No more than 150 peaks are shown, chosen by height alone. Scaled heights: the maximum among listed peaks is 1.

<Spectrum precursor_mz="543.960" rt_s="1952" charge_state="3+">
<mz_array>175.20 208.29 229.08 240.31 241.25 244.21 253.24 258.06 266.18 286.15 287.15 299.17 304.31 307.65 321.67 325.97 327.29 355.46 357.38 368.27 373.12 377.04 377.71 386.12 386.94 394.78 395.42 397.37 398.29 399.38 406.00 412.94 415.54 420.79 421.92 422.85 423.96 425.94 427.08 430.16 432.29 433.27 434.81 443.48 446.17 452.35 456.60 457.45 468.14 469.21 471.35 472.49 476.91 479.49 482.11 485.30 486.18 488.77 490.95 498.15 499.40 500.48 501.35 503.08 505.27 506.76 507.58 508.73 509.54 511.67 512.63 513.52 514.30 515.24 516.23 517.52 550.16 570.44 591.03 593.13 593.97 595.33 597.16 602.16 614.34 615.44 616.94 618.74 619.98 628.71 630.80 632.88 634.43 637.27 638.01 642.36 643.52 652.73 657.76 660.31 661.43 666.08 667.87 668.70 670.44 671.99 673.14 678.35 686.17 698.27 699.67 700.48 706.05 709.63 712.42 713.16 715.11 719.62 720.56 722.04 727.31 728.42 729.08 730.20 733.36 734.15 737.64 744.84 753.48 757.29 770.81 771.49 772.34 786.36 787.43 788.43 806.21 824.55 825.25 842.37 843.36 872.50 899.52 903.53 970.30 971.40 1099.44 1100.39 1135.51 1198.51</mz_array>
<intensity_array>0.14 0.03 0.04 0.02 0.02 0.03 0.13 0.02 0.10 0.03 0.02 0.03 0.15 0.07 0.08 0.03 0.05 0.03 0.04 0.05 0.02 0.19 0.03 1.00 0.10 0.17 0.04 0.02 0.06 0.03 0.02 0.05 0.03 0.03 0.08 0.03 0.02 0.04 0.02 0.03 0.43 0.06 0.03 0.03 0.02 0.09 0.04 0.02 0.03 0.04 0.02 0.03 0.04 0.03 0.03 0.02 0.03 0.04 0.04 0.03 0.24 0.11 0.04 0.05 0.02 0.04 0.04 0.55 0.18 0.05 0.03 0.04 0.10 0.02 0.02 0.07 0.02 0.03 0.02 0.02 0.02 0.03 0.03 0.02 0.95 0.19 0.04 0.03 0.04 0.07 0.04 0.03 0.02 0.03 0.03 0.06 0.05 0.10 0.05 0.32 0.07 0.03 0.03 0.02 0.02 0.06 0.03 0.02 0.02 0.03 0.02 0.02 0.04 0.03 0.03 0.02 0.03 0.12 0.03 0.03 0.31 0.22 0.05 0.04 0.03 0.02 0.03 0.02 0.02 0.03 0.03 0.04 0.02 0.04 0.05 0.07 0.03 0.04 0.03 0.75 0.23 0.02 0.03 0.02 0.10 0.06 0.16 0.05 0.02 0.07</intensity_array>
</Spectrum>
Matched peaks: 175.20 y1, 304.31 y2, 432.29 y3, 266.18 y4++, 660.31 y5, 788.43 y6, 394.78 y6++, 903.53 y7, 452.35 y7++, 508.73 y8++, 652.73 y11++, 327.29 b2, 398.29 b3, 499.40 b4, 614.34 b5, 727.31 b6, 842.37 b7, 421.92 b7++, 970.30 b8, 1099.44 b9, 1198.51 b10, 514.30 y4-NH3, 719.62 b12-H2O++, 433.27 y3 M+1, 500.48 b4 M+1, 515.24 y4-NH3 M+1, 615.44 b5 M+1, 661.43 y5 M+1, 843.36 b7 M+1, 971.40 b8 M+1, 1100.39 b9 M+1
First choice: [Carbamidomethyl]-LRATDLDQEVKER
Assignment confidence: fairly high
Could also be: n/a
Mods: carbamidomethylation on the N-terminus | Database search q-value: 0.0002 | Protein match: Cullin-associated NEDD8-dissociated protein 2 (Cand2, Q6ZQ73) | Position in protein: 577-589 | Organism: Mus musculus | Neutral mass: 1628.858 Da | Order not shown by the fragments: L1-R2

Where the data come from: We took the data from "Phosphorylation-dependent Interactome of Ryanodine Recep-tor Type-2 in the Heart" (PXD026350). The sample under study is from Mus musculus. The study maps proteins that bind the cardiac ryanodine receptor RyR2 in mouse ventricles and asks how phosphorylation at serine 2814 changes these interactions. Wild-type ventricular lysates were pulled down with anti-RyR2 antibody, IgG isotype control or beads only. Parallel anti-RyR2 pull-downs were done from wild-type, S2814A (non-phosphorylatable) and S2814D (phosphomimetic) knock-in mice. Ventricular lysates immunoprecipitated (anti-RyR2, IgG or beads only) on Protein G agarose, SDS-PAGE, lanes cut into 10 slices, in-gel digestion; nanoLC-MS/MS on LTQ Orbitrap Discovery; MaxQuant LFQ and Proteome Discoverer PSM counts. The sample: material: heart ventricle lysate. Proteolytic enzyme: trypsin. Fragmentation: CID; instrument: LTQ Orbitrap Discovery. The fragment scans are low resolution (about ±0.5 m/z).